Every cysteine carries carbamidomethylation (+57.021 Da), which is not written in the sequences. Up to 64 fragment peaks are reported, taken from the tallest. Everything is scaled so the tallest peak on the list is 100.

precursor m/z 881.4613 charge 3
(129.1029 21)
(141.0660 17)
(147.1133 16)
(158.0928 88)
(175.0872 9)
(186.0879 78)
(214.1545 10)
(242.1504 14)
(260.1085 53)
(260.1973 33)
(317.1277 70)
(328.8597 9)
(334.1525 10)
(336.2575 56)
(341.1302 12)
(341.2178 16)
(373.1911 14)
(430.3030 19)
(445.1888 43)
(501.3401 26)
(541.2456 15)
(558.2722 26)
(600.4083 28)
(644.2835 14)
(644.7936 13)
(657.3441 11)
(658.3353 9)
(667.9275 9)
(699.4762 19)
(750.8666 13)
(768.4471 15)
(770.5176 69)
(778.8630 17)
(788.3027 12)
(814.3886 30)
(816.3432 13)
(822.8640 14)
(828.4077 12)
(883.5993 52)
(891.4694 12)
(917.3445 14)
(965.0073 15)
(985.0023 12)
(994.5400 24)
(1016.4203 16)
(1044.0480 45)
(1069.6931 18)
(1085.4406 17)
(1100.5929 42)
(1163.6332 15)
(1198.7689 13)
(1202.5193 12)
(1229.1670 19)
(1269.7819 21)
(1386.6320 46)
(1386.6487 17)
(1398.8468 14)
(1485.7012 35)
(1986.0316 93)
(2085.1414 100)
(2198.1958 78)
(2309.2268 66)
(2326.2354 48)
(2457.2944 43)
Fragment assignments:
  147.1133 y1+ +K
  260.1973 y2+ +L
  430.3030 y4+ +AV
  501.3401 y5+ +A
  600.4083 y6+ +V
  699.4762 y7+ +V
  770.5176 y8+ +A
  883.5993 y9+ +L
  1069.6931 y11+ +SV
  1269.7819 y13+ +AE
  768.4471 y15++ +HE
  891.4694 y17++ +MD
  965.0073 y18++ +F
  1986.0316 y19+ +G
  2085.1414 y20+ +V
  2198.1958 y21+ +I
  2326.2354 y22+ +Q
  1163.6332 y22++
  2457.2944 y23+ +M
  1229.1670 y23++
  186.0879 b2+ +NA
  317.1277 b3+ +M
  445.1888 b4+ +Q
  558.2722 b5+ +I
  657.3441 b6+ +V
  129.1029 y1-H2O+
  985.0023 y19-NH3++
  2309.2268 y22-NH3+
  541.2456 b5-NH3+
  158.0928 a2+
  214.1545 QI-CO internal
  242.1504 QI internal
  260.1085 MQ internal
  341.2178 QIV internal
  373.1911 MQI internal
Peptide call: NAMQIVGFMDHEAESVLAVVAAVLK
Match probability: 0.99
Modified residues: none; Formula: C117H192N30O35S2; Monoisotopic mass: 2641.3608 Da; Error: +0.5 ppm; Explained intensity: 69%; Bonds covered: 18 of 24; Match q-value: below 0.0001; Organism: Homo sapiens; Order taken from the database: N1-A2, M9-D10, H11-E12, A13-E14, S15-V16, A22-V23

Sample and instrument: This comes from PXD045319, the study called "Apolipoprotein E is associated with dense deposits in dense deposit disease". The sample was sourced from Homo sapiens. FFPE kidney sections; glomeruli laser-microdissected, heat-extracted in Tris/zwittergent, reduced (TCEP), alkylated, trypsin/LysC digested; nanoLC C18 80-min gradient, DDA on Orbitrap Exploris 480 or Q Exactive HF. Conditions of this sample: material: laser-microdissected glomeruli (FFPE kidney biopsy). The digesting enzyme was trypsin.